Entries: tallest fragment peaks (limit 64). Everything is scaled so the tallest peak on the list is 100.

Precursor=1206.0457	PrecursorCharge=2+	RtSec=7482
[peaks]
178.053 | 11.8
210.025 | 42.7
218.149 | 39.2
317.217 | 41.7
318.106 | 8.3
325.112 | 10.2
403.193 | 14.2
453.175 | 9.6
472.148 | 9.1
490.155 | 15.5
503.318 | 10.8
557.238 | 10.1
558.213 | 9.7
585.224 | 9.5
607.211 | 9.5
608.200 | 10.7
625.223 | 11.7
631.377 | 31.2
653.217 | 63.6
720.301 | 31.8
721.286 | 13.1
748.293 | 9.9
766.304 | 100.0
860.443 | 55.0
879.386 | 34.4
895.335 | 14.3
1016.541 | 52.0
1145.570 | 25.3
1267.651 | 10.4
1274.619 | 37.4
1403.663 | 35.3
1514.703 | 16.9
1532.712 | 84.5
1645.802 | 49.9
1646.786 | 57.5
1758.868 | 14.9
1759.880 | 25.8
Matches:
* N[Ammonia-loss]GYGDYLIEEEEGVNDQSVVAK | favoured
Fragment matches: 218.15 -> y(2), 317.22 -> y(3), 318.11 -> b(3), 472.15 -> b(5)-H2O, 490.16 -> b(5), 503.32 -> y(5), 625.22 -> a(6), 631.38 -> y(6), 653.22 -> b(6), 748.29 -> b(7)-H2O, 766.30 -> b(7), 860.44 -> y(8), 879.39 -> b(8), 1016.54 -> y(10), 1145.57 -> y(11), 1274.62 -> y(12), 1403.66 -> y(13), 1514.70 -> y(14)-H2O, 1532.71 -> y(14), 1645.80 -> y(15), 1758.87 -> y(16), 1759.88 -> y(16) M+1

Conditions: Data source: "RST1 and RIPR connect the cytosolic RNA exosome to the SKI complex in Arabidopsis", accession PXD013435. Organism: Arabidopsis thaliana. Peptides were generated by digestion with trypsin. Spectra were acquired on Q Exactive.